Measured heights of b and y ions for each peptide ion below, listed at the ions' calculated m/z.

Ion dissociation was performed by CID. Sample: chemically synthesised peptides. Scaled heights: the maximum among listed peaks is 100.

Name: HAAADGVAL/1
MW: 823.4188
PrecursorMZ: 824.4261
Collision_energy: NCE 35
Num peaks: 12
280.140 7 b3
302.207 1 y3
351.178 29 b4
359.229 1 y4
466.204 54 b5
474.256 6 y5
523.226 19 b6
545.293 23 y6
616.330 28 y7
622.294 100 b7
687.367 8 y8
693.331 90 b8

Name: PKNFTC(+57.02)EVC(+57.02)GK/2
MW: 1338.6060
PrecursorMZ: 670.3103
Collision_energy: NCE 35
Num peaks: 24
204.134 5 y2
226.155 22 b2
340.198 10 b3
364.165 23 y3
427.181 1 y7++
439.197 1 b7++
463.233 11 y4
487.266 12 b4
557.736 2 y9++
568.747 4 b9++
588.314 10 b5
592.276 9 y5
597.258 5 b10++
621.784 43 y10++
748.345 6 b6
752.307 25 y6
853.354 43 y7
877.387 11 b7
976.456 23 b8
1000.423 38 y8
1114.466 100 y9
1136.486 13 b9
1193.508 5 b10
1242.561 2 y10

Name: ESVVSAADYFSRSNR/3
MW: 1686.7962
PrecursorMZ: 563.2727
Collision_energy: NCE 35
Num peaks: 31
175.119 1 y1
188.601 1 y3++
217.082 1 b2
266.651 1 y4++
289.162 1 y2
310.167 1 y5++
316.150 1 b3
376.194 2 y3
383.701 2 y6++
415.219 2 b4
465.233 16 y7++
502.251 1 b5
522.747 13 y8++
532.295 1 y4
558.265 11 y9++
573.288 1 b6
593.784 41 y10++
637.300 100 y11++
644.325 1 b7
656.812 1 b12++
686.834 21 y12++
700.328 1 b13++
736.368 9 y13++
757.350 1 b14++
766.395 1 y6
779.884 1 y14++
922.415 1 b9
929.459 1 y7
1069.484 1 b10
1156.516 1 b11
1186.560 1 y10

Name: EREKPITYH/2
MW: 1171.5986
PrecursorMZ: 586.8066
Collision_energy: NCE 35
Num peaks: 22
267.140 1 y4++
272.148 1 b4++
286.151 6 b2
319.140 20 y2
377.216 6 b6++
379.713 1 y6++
415.194 8 b3
420.188 20 y3
427.740 4 b7++
444.235 2 y7++
509.272 42 b8++
522.285 92 y8++
533.272 10 y4
543.289 36 b4
630.325 28 y5
640.341 2 b5
753.425 31 b6
758.420 8 y6
854.473 16 b7
887.462 7 y7
1017.536 100 b8
1043.563 1 y8

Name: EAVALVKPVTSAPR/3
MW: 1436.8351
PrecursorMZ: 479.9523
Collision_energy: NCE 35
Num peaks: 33
172.108 1 y3++
175.119 1 y1
201.087 5 b2
215.624 4 y4++
266.148 13 y5++
272.172 9 y2
300.155 6 b3
343.209 10 y3
356.224 2 b7++
364.208 40 y7++
371.193 4 b4
404.750 2 b8++
428.256 100 y8++
430.241 23 y4
454.284 2 b9++
484.277 1 b5
504.808 1 b10++
531.289 20 y5
534.332 40 y10++
548.324 1 b11++
569.851 71 y11++
583.345 6 b6
619.385 21 y12++
630.357 2 y6
632.369 2 b13++
654.904 1 y13++
711.440 2 b7
727.410 54 y7
808.493 1 b8
855.505 1 y8
907.561 1 b9
954.573 1 y9
1008.609 1 b10

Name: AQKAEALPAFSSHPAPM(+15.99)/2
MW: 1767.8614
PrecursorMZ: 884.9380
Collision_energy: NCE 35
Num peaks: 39
263.106 4 y2
328.198 1 b3
334.143 1 y3
399.235 3 b4
405.229 1 b8++
431.196 5 y4
445.197 1 y8++
514.282 5 b10++
528.278 6 b5
529.242 2 y10++
568.255 1 y5
585.784 1 y11++
599.315 8 b6
601.314 1 b12++
621.303 1 y12++
655.287 2 y6
712.399 56 b7
718.370 1 b14++
721.343 2 y14++
742.319 9 y7
753.889 14 b15++
785.390 15 y15++
802.415 4 b16++
809.452 2 b8
849.419 5 y16++
889.387 1 y8
960.424 2 y9
1027.557 7 b10
1057.477 100 y10
1114.589 2 b11
1170.561 12 y11
1201.621 1 b12
1241.598 10 y12
1338.680 13 b13
1370.641 5 y13
1435.733 1 b14
1441.678 6 y14
1506.770 11 b15
1569.773 1 y15

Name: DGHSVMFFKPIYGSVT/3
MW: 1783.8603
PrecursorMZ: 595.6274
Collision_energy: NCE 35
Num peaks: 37
173.056 1 b2
199.077 1 b4++
219.134 2 y2
306.166 1 y3
310.115 1 b3
314.131 1 b6++
363.187 1 y4
387.666 1 b7++
397.147 1 b4
432.745 1 y8++
461.200 1 b8++
496.215 4 b5
506.279 1 y9++
525.247 8 b9++
526.251 9 y5
573.774 2 b10++
579.813 3 y10++
627.255 2 b6
630.316 12 b11++
639.335 1 y6
645.334 1 y11++
694.868 1 y12++
711.847 7 b12++
736.388 5 y7
738.384 2 y13++
740.358 7 b13++
783.874 71 b14++
806.913 1 y14++
833.408 100 b15++
835.424 2 y15++
864.483 1 y8
921.392 9 b8
1011.551 1 y9
1049.487 1 b9
1158.619 1 y10
1259.624 1 b11
1422.688 1 b12

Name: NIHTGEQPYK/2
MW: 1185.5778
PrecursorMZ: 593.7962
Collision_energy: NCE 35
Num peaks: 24
228.134 2 b2
262.135 1 b5++
310.176 1 y2
326.656 1 b6++
361.179 1 y6++
365.193 9 b3
390.685 1 b7++
407.229 12 y3
439.212 1 b8++
466.241 7 b4
480.233 100 y8++
520.743 1 b9++
523.262 1 b5
535.287 7 y4
536.775 6 y9++
652.305 7 b6
664.330 2 y5
721.352 22 y6
780.363 11 b7
822.399 40 y7
877.416 1 b8
959.458 29 y8
1040.480 4 b9
1072.542 1 y9

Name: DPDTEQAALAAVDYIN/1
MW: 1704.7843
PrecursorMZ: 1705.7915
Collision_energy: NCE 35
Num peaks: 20
686.263 1 b6
694.341 1 y6
757.300 3 b7
765.378 1 y7
828.337 6 b8
878.462 2 y8
941.421 18 b9
949.499 1 y9
1012.458 26 b10
1020.536 1 y10
1083.495 26 b11
1148.595 1 y11
1182.564 42 b12
1277.637 1 y12
1297.591 10 b13
1378.685 1 y13
1460.654 47 b14
1493.712 1 y14
1573.738 100 b15
1590.765 2 y15

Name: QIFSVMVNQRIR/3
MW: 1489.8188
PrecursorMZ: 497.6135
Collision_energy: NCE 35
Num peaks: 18
175.119 2 y1
242.150 5 b2
343.706 8 y5++
389.218 1 b3
393.241 13 y6++
444.304 1 y3
458.761 100 y7++
508.295 35 y8++
551.811 30 y9++
572.363 1 y4
602.319 1 b10++
625.345 55 y10++
658.861 1 b11++
681.887 3 y11++
686.406 1 y5
706.359 19 b6
785.474 2 y6
805.428 1 b7

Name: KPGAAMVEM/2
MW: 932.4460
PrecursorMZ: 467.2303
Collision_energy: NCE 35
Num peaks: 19
150.058 28 y1
213.129 7 b5++
226.155 3 b2
278.649 2 b6++
279.101 15 y2
283.176 1 b3
328.183 3 b7++
354.214 5 b4
378.169 7 y3
392.705 22 b8++
425.251 4 b5
509.210 2 y4
556.291 17 b6
580.247 2 y5
651.284 1 y6
655.360 79 b7
708.305 2 y7
784.402 100 b8
805.358 1 y8